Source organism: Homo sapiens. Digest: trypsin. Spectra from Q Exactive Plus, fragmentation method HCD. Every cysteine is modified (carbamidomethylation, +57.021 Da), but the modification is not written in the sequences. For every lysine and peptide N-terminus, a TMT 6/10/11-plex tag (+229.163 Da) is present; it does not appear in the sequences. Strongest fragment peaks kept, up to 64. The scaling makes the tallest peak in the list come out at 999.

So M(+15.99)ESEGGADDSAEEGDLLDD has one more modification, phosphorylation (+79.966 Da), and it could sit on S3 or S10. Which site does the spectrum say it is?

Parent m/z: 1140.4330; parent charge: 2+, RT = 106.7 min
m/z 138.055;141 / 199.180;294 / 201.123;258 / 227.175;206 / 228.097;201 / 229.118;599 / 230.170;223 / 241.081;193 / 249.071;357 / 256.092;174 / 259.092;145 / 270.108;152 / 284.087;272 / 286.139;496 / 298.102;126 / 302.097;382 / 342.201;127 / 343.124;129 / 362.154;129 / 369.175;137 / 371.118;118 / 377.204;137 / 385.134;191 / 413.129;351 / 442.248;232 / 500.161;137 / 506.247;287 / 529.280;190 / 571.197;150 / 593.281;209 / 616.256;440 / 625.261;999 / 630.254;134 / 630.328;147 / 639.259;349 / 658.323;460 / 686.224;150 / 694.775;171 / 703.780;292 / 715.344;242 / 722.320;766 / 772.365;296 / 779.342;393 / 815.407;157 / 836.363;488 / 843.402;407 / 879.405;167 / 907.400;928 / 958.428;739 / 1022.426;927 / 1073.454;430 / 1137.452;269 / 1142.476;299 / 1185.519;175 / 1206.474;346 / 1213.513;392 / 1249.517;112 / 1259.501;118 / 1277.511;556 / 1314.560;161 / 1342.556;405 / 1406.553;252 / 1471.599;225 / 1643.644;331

The answer is S10, corresponding to M(+15.99)ESEGGADDS(+79.97)AEEGDLLDD. The observation of b4 at 722.320, b7 at 907.400 and b8 at 1022.426 is consistent with S10 and inconsistent with S3.

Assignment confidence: 99%
Fragment annotation:
* 249.071 = y2
* 362.154 = y3
* 377.204 = b1
* 506.247 = b2
* 593.281 = b3
* 722.320 = b4
* 779.342 = b5
* 836.363 = b6
* 907.400 = b7
* 1022.426 = b8
* 1137.452 = b9
* 442.248 = b2-CH4SO
* 529.280 = b3-CH4SO
* 658.323 = b4-CH4SO
* 715.344 = b5-CH4SO
* 772.365 = b6-CH4SO
* 843.402 = b7-CH4SO
* 958.428 = b8-CH4SO
* 1073.454 = b9-CH4SO
* 1206.474 = b10-H3PO4
* 1277.511 = b11-H3PO4
* 1406.553 = b12-H3PO4
* 879.405 = a7
* 286.139 = internal GDL
* 302.097 = internal ADD
* 342.201 = internal DLL
* 230.170 = intact tag